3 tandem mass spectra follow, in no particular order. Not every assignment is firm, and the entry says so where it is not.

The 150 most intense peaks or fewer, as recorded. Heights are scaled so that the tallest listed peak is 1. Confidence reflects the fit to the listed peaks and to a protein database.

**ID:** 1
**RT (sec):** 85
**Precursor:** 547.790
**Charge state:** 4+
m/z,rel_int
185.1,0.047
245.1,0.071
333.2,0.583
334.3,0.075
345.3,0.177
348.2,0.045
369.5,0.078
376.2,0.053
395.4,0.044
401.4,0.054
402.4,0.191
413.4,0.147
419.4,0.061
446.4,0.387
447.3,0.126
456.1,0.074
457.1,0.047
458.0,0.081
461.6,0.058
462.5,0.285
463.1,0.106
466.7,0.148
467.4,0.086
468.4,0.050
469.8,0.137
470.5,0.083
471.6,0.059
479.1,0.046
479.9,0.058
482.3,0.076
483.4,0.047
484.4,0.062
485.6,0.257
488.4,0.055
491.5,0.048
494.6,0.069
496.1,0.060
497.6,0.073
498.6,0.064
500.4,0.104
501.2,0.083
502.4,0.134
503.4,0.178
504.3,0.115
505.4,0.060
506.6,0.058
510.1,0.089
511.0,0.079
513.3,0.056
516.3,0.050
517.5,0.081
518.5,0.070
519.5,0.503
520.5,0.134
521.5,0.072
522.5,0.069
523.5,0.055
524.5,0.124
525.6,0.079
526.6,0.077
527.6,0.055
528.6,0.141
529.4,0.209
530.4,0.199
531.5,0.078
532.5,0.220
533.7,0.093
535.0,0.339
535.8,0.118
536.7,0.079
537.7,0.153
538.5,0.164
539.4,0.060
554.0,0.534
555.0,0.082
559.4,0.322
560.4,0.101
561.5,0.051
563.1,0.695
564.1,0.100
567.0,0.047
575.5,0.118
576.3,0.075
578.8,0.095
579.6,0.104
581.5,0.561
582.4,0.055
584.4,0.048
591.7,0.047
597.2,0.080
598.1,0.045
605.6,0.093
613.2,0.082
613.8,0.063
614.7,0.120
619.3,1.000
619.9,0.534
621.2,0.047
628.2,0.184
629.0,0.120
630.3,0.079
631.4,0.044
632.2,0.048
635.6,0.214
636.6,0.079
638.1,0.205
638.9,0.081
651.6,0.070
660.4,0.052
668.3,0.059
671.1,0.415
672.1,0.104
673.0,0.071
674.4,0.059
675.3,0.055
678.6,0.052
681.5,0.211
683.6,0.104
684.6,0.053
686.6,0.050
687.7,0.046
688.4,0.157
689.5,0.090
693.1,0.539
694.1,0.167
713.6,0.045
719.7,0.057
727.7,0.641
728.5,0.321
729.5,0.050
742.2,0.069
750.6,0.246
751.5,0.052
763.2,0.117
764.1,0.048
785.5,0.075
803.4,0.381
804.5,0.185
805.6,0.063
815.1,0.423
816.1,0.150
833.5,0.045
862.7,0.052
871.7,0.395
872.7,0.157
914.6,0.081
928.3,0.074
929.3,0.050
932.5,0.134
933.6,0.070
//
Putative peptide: HPVVIHAALVSMEDELLGEK as its M+1 isotope [0.55]; else HPAVIHVALVSMEDELLGEK as its M+1 isotope [0.45]
More than one peptide fits the precursor and some of the fragments.
Peak labels, assuming the first: y3 (333.2) | y7^2 (402.4) | y4 (446.4) | y4 iso1 (447.3) | b10^2 (519.5) | b11-H2O^2 (554.0) | y5 (559.4) | y5 iso1 (560.4) | b11^2 (563.1) | b16^3 (581.5) | y6 (688.4) | y6 iso1 (689.5) | b13^2 (693.1) | b14^2 (750.6) | y7 (803.4) | y7 iso1 (804.5) | b15^2 (815.1) | b16^2 (871.7) | y8 (932.5) | y8 iso1 (933.6)

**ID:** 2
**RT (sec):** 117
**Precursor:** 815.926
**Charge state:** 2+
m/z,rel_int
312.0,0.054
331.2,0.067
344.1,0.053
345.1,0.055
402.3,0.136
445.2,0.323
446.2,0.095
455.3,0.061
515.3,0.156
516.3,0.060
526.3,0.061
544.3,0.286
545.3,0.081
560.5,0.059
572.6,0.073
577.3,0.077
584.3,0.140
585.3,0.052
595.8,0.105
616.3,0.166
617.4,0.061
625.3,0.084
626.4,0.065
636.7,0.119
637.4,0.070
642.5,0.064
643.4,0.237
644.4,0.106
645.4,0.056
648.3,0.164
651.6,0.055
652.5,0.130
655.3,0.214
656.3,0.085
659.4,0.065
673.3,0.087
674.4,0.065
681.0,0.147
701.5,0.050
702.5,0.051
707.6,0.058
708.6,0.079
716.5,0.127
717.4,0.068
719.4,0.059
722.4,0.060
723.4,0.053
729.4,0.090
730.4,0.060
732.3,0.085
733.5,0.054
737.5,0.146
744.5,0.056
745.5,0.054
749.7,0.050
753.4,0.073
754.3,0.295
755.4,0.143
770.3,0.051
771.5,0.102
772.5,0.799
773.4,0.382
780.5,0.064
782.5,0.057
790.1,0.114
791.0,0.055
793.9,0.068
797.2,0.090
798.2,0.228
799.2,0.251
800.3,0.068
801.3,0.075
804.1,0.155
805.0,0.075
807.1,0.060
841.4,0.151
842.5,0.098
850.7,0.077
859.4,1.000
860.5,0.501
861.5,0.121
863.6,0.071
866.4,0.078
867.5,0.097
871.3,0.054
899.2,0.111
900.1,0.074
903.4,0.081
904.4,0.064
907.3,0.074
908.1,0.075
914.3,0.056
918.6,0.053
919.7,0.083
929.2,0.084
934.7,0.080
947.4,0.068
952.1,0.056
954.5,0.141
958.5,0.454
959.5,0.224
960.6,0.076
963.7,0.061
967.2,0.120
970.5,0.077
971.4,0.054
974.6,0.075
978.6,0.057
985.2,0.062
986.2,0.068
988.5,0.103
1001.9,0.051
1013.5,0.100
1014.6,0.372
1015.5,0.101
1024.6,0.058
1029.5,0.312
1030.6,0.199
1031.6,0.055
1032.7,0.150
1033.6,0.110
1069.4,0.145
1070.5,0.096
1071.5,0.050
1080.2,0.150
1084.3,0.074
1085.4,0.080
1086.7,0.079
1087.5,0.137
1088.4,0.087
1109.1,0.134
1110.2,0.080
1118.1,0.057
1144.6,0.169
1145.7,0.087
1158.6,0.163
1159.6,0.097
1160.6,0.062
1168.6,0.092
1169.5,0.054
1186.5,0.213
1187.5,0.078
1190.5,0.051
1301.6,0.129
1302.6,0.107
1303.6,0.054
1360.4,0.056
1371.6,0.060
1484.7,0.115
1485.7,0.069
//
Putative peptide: ESIE(me)EAVSEVVNALK [0.55]; else E(me)SIEEAVSEVVNALK [0.25]
The peaks do not settle the modification site.
Peak labels, assuming the first: b3-H2O (312.0) | y3 (331.2) | y4 (445.2) | y4 iso1 (446.2) | y10^2 (515.3) | y5-H2O (526.3) | y5 (544.3) | y5 iso1 (545.3) | b5-H2O (584.3) | b5-H2O iso1 (585.3) | y6-H2O (625.3) | y6 (643.4) | y6 iso1 (644.4) | b6-H2O (655.3) | b6-H2O iso1 (656.3) | b6 (673.3) | b7-H2O (754.3) | y7 (772.5) | y7 iso1 (773.4) | y8-H2O or b8-H2O (841.4) | y8 (859.4) | y8 iso1 (860.5) | y9 (958.5) | y9 iso1 (959.5) | b9-H2O (970.5) | b9-H2O iso1 (971.4) | b9 (988.5) | y10 (1029.5) | y10 iso1 (1030.6) | b10-H2O (1069.4) | b10-H2O iso1 (1070.5) | b10 (1087.5) | b10 iso1 (1088.4) | y11 (1158.6) | y11 iso1 (1159.6) | b11 (1186.5) | b11 iso1 (1187.5) | y12 (1301.6) | y12 iso1 (1302.6) | b13 (1371.6) | b14 (1484.7) | b14 iso1 (1485.7)

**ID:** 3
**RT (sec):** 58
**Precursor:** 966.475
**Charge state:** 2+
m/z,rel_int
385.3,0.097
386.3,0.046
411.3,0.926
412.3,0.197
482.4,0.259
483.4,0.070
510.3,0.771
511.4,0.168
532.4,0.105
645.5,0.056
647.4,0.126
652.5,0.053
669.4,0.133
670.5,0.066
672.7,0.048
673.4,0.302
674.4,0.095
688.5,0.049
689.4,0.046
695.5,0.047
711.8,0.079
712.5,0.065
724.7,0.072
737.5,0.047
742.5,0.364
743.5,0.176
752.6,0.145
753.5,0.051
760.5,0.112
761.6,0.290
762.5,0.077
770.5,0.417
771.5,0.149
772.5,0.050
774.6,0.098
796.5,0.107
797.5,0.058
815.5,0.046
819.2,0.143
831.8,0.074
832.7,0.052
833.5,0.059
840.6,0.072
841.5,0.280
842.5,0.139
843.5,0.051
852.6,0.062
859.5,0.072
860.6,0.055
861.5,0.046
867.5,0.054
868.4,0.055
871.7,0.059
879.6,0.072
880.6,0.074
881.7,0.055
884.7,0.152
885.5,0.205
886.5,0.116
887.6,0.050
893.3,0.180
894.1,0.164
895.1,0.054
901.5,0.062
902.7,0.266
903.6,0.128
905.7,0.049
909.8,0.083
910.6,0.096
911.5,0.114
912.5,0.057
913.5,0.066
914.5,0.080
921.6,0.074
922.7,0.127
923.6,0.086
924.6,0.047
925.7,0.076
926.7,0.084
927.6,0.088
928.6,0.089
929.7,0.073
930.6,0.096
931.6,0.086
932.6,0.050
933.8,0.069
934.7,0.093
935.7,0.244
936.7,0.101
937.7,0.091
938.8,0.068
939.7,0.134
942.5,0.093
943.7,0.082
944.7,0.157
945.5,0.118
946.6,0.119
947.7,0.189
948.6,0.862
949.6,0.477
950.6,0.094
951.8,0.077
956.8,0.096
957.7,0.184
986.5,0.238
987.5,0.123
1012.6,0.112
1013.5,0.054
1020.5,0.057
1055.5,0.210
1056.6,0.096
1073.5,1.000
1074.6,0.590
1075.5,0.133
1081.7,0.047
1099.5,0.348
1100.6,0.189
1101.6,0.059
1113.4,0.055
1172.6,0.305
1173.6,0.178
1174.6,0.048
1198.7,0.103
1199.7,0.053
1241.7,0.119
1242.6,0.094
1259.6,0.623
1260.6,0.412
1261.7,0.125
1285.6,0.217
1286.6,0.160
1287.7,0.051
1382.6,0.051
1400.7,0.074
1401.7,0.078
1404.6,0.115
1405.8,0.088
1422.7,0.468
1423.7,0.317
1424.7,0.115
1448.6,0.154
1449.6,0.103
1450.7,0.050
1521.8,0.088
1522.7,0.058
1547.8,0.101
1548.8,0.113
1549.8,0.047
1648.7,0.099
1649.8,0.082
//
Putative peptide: (+26)-LGVDVYSVSTDTHFTHK [0.65]
Peak labels: y3 (385.3) | b4 (411.3) | b4 iso1 (412.3) | a5 (482.4) | b5 (510.3) | b5 iso1 (511.4) | y4 (532.4) | a6 (645.5) | y5-NH3 (652.5) | y5 (669.4) | y5 iso1 (670.5) | b6 (673.4) | b6 iso1 (674.4) | b7-H2O (742.5) | b7-H2O iso1 (743.5) | b7 (760.5) | y13^2 (761.6) | y6 (770.5) | y6 iso1 (771.5) | y14^2 (819.2) | b8-H2O (841.5) | b8-H2O iso1 (842.5) | b8 (859.5) | y7-H2O (867.5) | y7 (885.5) | y7 iso1 (886.5) | b9-H2O (928.6) | b9 (946.6) | prec-H2O^2 (957.7) | y8 (986.5) | y8 iso1 (987.5) | y9-H2O (1055.5) | y9-H2O iso1 (1056.6) | y9 (1073.5) | y9 iso1 (1074.6) | y10 (1172.6) | y10 iso1 (1173.6) | y11-H2O (1241.7) | y11 (1259.6) | y11 iso1 (1260.6) | b13-H2O (1382.6) | b13 (1400.7) | b13 iso1 (1401.7) | y12 (1422.7) | y12 iso1 (1423.7) | y13 (1521.8) | y13 iso1 (1522.7) | b14 (1547.8) | b14 iso1 (1548.8)

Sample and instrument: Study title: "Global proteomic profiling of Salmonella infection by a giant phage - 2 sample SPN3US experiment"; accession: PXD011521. Cells pelleted and boiled in SDS buffer; SDS-PAGE with six gel slices per lane; TCEP reduction, iodoacetamide alkylation, trypsin digestion; label-free HPLC-ESI-MS/MS on an LTQ Orbitrap Velos Pro. Proteins were proteolysed with trypsin. Data acquired on LTQ Orbitrap Velos. The fragment scans are low resolution (about ±0.5 m/z).